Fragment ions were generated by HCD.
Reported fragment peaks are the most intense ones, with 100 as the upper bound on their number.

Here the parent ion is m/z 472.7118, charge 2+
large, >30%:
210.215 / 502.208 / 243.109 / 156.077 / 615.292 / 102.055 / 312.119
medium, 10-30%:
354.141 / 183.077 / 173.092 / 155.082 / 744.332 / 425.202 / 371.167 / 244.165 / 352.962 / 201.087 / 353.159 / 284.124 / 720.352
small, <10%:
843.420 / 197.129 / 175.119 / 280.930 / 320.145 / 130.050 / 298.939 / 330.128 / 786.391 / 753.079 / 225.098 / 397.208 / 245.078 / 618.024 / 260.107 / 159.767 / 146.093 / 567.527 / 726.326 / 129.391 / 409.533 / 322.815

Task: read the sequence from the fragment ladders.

The 2+ precursor at m/z 472.7118 corresponds to a neutral mass of 943.409 Da.

Take water plus a proton (19.018) as the start and read the y series from the C-terminus:
y1 156.077: +137.059 = H
y2 243.109: +87.032 = S
y3 371.167: +128.058 = Q
y4 502.208: +131.041 = M
y5 615.292: +113.084 = L/I
y6 744.332: +129.040 = E
End of the y ladder to MH+: 200.08 = possibly A + E

b series (read from the N-terminus; start 1.007, a proton):
b2 201.087: +200.080 = possibly A + E
b3 330.128: +129.041 = E

Result: {200.080}ELMQSH, incomplete where a mass is shown. I and L are not distinguished.

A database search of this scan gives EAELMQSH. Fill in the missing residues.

200.080 = EA (calculated 200.080)
Whole peptide: calculated 943.407 Da, measured 943.409.

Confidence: almost certain
Peak labels:
102.055  a1
156.077  y1
173.092  a2
183.077  b2-H2O
201.087  b2
225.098  y2-H2O
243.109  y2
260.107  internal-MQ
312.119  b3-H2O
330.128  b3
353.159  y3-H2O
354.141  y3-NH3
371.167  y3
425.202  b4-H2O
502.208  y4
615.292  y5
726.326  y6-H2O
744.332  y6